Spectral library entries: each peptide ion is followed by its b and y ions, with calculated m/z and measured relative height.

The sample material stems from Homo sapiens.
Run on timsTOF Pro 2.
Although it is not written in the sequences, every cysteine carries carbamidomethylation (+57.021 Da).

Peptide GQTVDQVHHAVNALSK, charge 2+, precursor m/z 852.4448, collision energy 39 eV
• 234.145:0.63 <y2>
• 347.229:0.56 <y3>
• 532.309:0.58 <y5>
• 631.377:0.65 <y6>
• 702.414:0.61 <y7>
• 728.357:0.69 <b7>
• 839.473:0.38 <y8>
• 865.416:0.55 <b8>
• 976.532:1.00 <y9>
• 1073.512:0.31 <b10>
• 1470.745:0.15 <b14>

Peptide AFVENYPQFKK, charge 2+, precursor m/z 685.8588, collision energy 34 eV
• 219.113:0.74 <b2>
• 275.208:0.59 <y2>
• 318.181:0.46 <b3>
• 422.276:0.49 <y3>
• 447.224:0.80 <b4>
• 550.335:0.65 <y4>
• 561.267:0.49 <b5>
• 647.388:1.00 <y5>
• 724.330:0.23 <b6>
• 810.451:0.49 <y6>
• 924.494:0.77 <y7>
• 949.441:0.11 <b8>
• 1053.536:0.88 <y8>
• 1152.605:0.26 <y9>

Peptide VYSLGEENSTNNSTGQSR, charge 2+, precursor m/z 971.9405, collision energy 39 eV
• 350.171:0.74 <b3>
• 390.210:0.23 <y3>
• 447.231:0.22 <y4>
• 520.277:1.00 <b5>
• 548.279:0.39 <y5>
• 635.311:0.09 <y6>
• 649.319:0.37 <b6>
• 749.354:0.40 <y7>
• 778.362:0.10 <b7>
• 863.397:0.40 <y8>
• 892.405:0.23 <b8>
• 964.444:0.59 <y9>
• 979.437:0.37 <b9>
• 1051.476:0.44 <y10>
• 1080.484:0.32 <b10>
• 1165.519:0.19 <y11>
• 1194.527:0.19 <b11>
• 1294.562:0.27 <y12>
• 1308.570:0.60 <b12>
• 1423.604:0.26 <y13>
• 1480.626:0.50 <y14>
• 1680.742:0.37 <y16>
• 1681.730:0.22 <b16>

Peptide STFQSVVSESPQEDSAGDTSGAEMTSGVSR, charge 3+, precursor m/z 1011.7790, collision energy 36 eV
• 361.219:0.65 <y3>
• 418.241:1.00 <y4>
• 505.273:0.72 <y5>
• 606.321:0.57 <y6>
• 737.361:0.53 <y7>
• 749.383:0.66 <b7>
• 814.347:0.53 <y17²⁺>
• 866.404:0.53 <y8>
• 965.457:0.11 <b9>
• 991.424:0.56 <y20²⁺>
• 994.462:0.11 <y10>
• 1052.490:0.52 <b10>
• 1406.643:0.14 <b13>
• 1512.659:0.44 <y16>

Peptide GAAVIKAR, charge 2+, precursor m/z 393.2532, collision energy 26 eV
• 246.156:0.11 <y2>
• 299.171:0.11 <b4>
• 374.251:0.20 <y3>
• 412.255:0.04 <b5>
• 487.335:1.00 <y4>
• 586.404:0.34 <y5>
• 657.441:0.66 <y6>
• 728.478:0.09 <y7>

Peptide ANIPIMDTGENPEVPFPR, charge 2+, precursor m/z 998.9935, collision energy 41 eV
• 272.172:0.14 <y2>
• 299.171:0.16 <b3>
• 396.224:0.13 <b4>
• 419.240:0.10 <y3>
• 509.308:0.25 <b5>
• 516.293:1.00 <y4>
• 615.361:0.21 <y5>
• 640.349:0.11 <b6>
• 744.404:0.09 <y6>
• 755.376:0.12 <b7>
• 841.457:0.18 <y7>
• 856.423:0.17 <b8>
• 913.445:0.06 <b9>
• 955.500:0.12 <y8>
• 1042.487:0.11 <b10>
• 1084.542:0.06 <y9>
• 1141.564:0.05 <y10>
• 1156.530:0.17 <b11>
• 1242.611:0.11 <y11>
• 1357.638:0.08 <y12>
• 1382.626:0.12 <b13>
• 1481.694:0.05 <b14>
• 1488.679:0.02 <y13>
• 1601.763:0.02 <y14>
• 1698.816:0.02 <y15>

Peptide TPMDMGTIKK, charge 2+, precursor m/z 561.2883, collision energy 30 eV
• 275.208:0.51 <y2>
• 489.340:0.47 <y4>
• 546.361:0.39 <y5>
• 576.216:0.18 <b5>
• 677.401:1.00 <y6>
• 734.285:0.08 <b7>
• 792.428:0.39 <y7>
• 847.369:0.27 <b8>
• 923.469:0.69 <y8>
• 1020.522:0.14 <y9>

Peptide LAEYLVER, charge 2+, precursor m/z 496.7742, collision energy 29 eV
• 304.162:0.21 <y2>
• 314.171:0.16 <b3>
• 403.230:0.14 <y3>
• 477.234:0.17 <b4>
• 516.314:0.38 <y4>
• 679.377:0.54 <y5>
• 808.420:1.00 <y6>
• 879.457:0.37 <y7>

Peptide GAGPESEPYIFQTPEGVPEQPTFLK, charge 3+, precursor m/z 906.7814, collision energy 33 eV
• 412.183:0.30 <b5>
• 480.263:1.00 <y8²⁺>
• 499.215:0.31 <b6>
• 605.366:0.13 <y5>
• 628.257:0.55 <b7>
• 671.356:0.45 <y12²⁺>
• 721.880:0.75 <y13²⁺>
• 859.443:0.41 <y15²⁺>
• 959.520:0.80 <y8>
• 1001.457:0.63 <b10>
• 1046.043:0.84 <y18²⁺>
• 1377.632:0.28 <b13>

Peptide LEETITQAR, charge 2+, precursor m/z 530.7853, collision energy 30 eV
• 243.134:0.14 <b2>
• 246.156:0.07 <y2>
• 372.177:0.11 <b3>
• 374.215:0.12 <y3>
• 473.224:0.09 <b4>
• 475.262:0.67 <y4>
• 588.346:0.31 <y5>
• 687.356:0.06 <b6>
• 689.394:0.31 <y6>
• 818.437:1.00 <y7>
• 886.452:0.05 <b8>
• 947.479:0.09 <y8>

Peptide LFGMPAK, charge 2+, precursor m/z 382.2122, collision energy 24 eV
• 315.203:0.27 <y3>
• 318.181:0.28 <b3>
• 446.243:0.53 <y4>
• 503.265:0.36 <y5>
• 650.333:1.00 <y6>